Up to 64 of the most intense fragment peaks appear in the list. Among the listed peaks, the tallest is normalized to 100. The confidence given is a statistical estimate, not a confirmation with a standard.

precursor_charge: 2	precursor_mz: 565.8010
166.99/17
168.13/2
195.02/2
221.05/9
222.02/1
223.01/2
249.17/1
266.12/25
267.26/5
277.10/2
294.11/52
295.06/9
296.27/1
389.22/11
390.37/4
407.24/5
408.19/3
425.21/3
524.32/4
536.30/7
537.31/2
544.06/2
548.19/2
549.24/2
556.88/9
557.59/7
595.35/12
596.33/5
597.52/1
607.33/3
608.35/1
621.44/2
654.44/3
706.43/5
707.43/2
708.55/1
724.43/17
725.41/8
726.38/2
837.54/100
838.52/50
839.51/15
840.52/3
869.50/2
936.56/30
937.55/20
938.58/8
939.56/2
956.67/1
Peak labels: 425.21 = y3; 524.32 = y4; 595.35 = y5; 724.43 = y6; 837.54 = y7; 936.56 = y8; 195.02 = b1; 294.11 = b2; 536.30 = b4; 607.33 = b5; 869.50 = b7; 389.22 = b3-H2O; 166.99 = a1; 266.12 = a2; 556.88 = prec-H2O 2+; 390.37 = b3-H2O isotope; 537.31 = b4 isotope; 596.33 = y5 isotope; 608.35 = b5 isotope; 725.41 = y6 isotope; 838.52 = y7 isotope; 937.55 = y8 isotope
Proposed peptides:
#1 (cam)-HVIEAVYSR (80%)
#2 H(cam)VIEAVYSR (5%)
Protein match: Protein phosphatase 1B (Ppm1b, P36993) | Species: Mus musculus | Neutral mass: 1129.587 Da

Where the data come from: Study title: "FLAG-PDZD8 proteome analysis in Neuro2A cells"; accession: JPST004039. Taxon: Mus musculus. Recorded for this sample: strain: Neuro2A; material: cells; extract: anti-FLAG immunoprecipitate. Proteolytic enzyme: trypsin. The measurements were made on LTQ Orbitrap. The fragment scans are low resolution (about ±0.5 m/z).